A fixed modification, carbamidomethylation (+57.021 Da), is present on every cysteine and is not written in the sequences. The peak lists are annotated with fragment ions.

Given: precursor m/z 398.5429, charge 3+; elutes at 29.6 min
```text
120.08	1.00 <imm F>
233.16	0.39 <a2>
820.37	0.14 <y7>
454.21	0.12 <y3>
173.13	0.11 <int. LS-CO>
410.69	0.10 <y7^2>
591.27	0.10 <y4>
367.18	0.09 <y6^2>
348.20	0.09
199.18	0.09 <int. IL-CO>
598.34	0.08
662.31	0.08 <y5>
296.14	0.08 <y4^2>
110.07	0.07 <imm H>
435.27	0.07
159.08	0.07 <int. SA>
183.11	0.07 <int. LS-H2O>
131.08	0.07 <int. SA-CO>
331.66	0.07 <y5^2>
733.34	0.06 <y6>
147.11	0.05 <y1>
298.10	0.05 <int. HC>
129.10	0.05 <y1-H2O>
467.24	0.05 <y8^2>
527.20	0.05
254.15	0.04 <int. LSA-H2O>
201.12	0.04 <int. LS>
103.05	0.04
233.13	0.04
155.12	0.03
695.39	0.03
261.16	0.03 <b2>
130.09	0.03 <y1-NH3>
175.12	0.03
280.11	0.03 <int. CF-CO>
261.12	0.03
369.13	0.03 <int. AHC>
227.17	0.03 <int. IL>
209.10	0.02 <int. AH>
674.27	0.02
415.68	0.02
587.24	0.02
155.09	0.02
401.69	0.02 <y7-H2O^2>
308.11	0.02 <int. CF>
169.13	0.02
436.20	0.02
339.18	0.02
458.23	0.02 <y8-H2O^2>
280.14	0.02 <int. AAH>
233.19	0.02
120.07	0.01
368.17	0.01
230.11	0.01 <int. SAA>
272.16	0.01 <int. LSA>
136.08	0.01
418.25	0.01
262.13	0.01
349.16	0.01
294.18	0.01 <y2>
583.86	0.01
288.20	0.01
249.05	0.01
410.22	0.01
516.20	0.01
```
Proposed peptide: FILSAAHCFK
Confidence: very strong
Runners-up: nothing close
Modifications: only the fixed ones
Molecular formula: C56H84N14O13S
Precursor mass error: +0.5 ppm
Intensity explained: 81%
Bond coverage: 8 of 9
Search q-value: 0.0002
Source protein: C3/C5 convertase (LOC106602980, A0A1S3RH23)
Protein positions: 515-524
Neutral mass: 1192.607 Da
Order not shown by the fragments: F1-I2

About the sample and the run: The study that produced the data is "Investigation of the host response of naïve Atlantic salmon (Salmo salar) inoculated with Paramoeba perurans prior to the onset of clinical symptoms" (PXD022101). The biological source of the sample is Salmo salar. Enzyme: trypsin. Run on Q Exactive, fragmented with HCD.